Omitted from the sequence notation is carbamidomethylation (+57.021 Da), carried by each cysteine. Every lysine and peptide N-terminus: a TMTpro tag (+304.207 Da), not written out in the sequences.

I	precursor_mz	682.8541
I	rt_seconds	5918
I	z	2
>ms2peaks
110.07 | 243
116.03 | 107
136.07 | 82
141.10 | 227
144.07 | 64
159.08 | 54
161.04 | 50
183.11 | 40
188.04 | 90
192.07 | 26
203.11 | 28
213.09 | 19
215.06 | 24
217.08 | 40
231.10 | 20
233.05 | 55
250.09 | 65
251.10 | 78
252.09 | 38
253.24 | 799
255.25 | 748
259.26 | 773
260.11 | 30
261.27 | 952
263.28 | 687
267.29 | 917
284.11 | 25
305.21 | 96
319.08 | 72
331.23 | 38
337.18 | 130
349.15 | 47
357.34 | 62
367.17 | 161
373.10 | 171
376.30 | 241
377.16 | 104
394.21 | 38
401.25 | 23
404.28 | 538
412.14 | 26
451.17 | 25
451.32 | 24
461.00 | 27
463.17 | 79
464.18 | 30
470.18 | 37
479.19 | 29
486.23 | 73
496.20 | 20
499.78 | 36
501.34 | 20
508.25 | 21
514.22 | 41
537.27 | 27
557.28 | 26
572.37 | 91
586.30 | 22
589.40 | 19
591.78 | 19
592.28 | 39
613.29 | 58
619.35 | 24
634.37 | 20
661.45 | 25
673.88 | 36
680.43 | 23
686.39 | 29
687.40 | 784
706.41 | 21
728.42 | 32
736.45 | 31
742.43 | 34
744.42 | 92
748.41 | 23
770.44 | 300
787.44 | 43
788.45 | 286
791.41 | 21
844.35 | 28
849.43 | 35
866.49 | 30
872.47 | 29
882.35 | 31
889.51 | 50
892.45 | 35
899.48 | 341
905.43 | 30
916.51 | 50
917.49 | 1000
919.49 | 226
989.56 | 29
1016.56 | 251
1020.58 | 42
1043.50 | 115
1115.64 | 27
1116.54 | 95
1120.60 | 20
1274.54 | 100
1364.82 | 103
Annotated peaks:
  250.09 y2
  305.21 cleaved tag
  349.15 y3
  404.28 b1
  501.34 b2
  514.22 int. PADTE
  572.37 b3
  613.29 int. PADTEV
  687.40 b4
  770.44 b5-18
  788.45 b5
  899.48 b6-18
  917.49 b6
  1016.56 b7
  1115.64 b8
Putative peptide: VPADTEVVCA
Est. probability: 0.99
Modifications: only the fixed ones
Formula: C52[13C]7H98N12[15N]2O20S
Calculated mass: 1363.6978 Da
Intensity explained: 30%
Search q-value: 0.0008
Specificity: one end was not made by the enzyme
Order not shown by the fragments: C9-A10

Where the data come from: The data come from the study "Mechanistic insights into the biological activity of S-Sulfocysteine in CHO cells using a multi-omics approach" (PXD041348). Material from Cricetulus griseus was analysed. Sample details: run type: fraction series; strain: CHO-K1 GS; material: cells; extract: tryptic peptides, high pH reversed-phase fraction; fraction: fraction 1. The protease used was trypsin. Mass spectrometer used: timsTOF Pro.